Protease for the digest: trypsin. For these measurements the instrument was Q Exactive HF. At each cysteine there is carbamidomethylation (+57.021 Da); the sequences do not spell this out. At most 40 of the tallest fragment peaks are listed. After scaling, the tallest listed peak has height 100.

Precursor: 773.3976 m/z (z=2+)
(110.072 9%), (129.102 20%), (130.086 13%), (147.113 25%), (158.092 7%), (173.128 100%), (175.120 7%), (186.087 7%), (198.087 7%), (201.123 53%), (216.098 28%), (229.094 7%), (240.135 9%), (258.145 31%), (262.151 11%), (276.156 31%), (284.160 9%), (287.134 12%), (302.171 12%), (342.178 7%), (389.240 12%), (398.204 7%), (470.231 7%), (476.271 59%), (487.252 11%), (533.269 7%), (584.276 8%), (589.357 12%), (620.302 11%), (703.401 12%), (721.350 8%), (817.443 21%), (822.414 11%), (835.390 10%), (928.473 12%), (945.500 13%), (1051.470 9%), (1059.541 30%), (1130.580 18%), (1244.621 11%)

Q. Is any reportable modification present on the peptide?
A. No, none to report.

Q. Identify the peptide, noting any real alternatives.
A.
  SLTNANQNNISIEK (near certain, 99%)

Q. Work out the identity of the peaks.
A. 147.113 [y1]; 276.156 [y2]; 389.240 [y3]; 476.271 [y4]; 589.357 [y5]; 703.401 [y6]; 817.443 [y7]; 945.500 [y8]; 1059.541 [y9]; 1130.580 [y10]; 1244.621 [y11]; 201.123 [b2]; 302.171 [b3]; 487.252 [b5]; 129.102 [y1-H2O]; 130.086 [y1-NH3]; 258.145 [y2-H2O]; 928.473 [y8-NH3]; 284.160 [b3-H2O]; 398.204 [b4-H2O]; 173.128 [a2]; 158.092 [internal NA-CO]; 186.087 [internal NA]; 198.087 [internal TN-H2O]; 216.098 [internal TN]; 229.094 [internal NN]; 287.134 [internal TNA]; 342.178 [internal NNI]

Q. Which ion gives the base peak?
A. m/z 173.128, ion a2, the first 2 residues (SL), charge 1+, minus CO.

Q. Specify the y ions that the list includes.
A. y1, y2, y3, y4, y5, y6, y7, y8, y9, y10 and y11.

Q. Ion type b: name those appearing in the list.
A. b2, b3 and b5.

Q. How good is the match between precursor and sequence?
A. Calculated m/z: 773.3970; error: +0.8 ppm.